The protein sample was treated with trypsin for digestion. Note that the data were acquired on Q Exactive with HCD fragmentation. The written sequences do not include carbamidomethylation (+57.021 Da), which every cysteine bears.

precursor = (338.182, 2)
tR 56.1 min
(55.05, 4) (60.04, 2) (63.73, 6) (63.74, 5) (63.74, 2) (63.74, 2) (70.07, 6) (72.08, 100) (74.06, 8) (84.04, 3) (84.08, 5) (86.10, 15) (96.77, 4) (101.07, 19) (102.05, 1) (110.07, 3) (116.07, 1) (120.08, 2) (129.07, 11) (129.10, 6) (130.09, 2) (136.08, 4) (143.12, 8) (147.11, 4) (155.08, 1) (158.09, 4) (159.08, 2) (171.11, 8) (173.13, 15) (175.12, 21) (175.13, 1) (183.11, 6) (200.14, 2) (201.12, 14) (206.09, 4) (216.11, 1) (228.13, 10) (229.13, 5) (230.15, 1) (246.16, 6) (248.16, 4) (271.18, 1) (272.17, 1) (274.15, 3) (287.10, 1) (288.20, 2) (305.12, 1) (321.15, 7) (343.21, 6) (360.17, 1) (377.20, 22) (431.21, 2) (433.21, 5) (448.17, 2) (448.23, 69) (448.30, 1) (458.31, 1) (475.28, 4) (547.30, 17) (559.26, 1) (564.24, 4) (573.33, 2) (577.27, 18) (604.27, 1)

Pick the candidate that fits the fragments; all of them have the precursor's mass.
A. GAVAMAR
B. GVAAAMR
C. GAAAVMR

A fits best. How many b and y ions match? 8 for A, 4 for B and 4 for C.

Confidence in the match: 0.99
Peak annotations: 72.08 imm V; 101.07 a2; 129.07 b2; 143.12 int(AV-CO); 158.09 y1-NH3; 171.11 int(AV); 175.12 y1; 200.14 a3; 228.13 b3; 229.13 y2-NH3; 246.16 y2; 274.15 y5 2+; 360.17 y3-NH3; 377.20 y3; 431.21 y4-NH3; 448.23 y4; 547.30 y5